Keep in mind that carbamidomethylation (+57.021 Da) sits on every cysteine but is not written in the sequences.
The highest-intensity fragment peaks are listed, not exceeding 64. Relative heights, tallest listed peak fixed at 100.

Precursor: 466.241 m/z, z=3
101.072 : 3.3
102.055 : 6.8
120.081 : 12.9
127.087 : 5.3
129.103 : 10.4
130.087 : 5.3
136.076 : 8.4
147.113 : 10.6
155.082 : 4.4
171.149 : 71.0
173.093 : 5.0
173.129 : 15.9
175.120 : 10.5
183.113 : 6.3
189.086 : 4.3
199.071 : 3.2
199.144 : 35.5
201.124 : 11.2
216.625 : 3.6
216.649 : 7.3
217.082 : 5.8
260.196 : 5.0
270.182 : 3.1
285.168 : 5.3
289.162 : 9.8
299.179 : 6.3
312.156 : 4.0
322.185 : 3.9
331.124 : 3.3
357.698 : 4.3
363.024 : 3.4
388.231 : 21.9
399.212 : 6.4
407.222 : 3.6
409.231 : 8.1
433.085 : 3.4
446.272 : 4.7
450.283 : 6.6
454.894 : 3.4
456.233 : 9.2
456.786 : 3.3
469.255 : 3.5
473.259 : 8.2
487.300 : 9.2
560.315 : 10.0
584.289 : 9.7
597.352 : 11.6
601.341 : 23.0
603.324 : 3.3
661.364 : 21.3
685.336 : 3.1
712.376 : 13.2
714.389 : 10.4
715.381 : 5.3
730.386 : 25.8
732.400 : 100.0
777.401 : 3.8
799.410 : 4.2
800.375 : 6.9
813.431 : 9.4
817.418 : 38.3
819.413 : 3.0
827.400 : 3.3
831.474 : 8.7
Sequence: RQNGQTDFFRK (confidence 0.99)
PTMs: none
Elemental formula: C60H93N21O18
Calculated monoisotopic mass: 1395.7007 Da
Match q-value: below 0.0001
Protein: Tenascin-R (TNR, Q92752)
Location: 1183-1193
Protein's organism: Homo sapiens
Annotation: 101.072 is Imm-Q; 120.081 is Imm-F; 129.103 is y1-H2O; 130.087 is y1-NH3; 147.113 is y1; 285.168 is b2; 299.179 is y4(2+); 399.212 is b3; 407.222 is y6(2+); 450.283 is y3; 456.233 is b4; 584.289 is b5; 597.352 is y4; 685.336 is b6; 712.376 is y5; 800.375 is b7; 813.431 is y6

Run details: The sample is from Homo sapiens. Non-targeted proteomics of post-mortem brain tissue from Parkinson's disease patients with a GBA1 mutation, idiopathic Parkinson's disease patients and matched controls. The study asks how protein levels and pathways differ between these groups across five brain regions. Experimental condition: material: brain tissue; clinical group: idiopathic Parkinson's disease. Protein digestion was performed with trypsin. The instrument in this experiment was Q Exactive HF; ions were fragmented by HCD.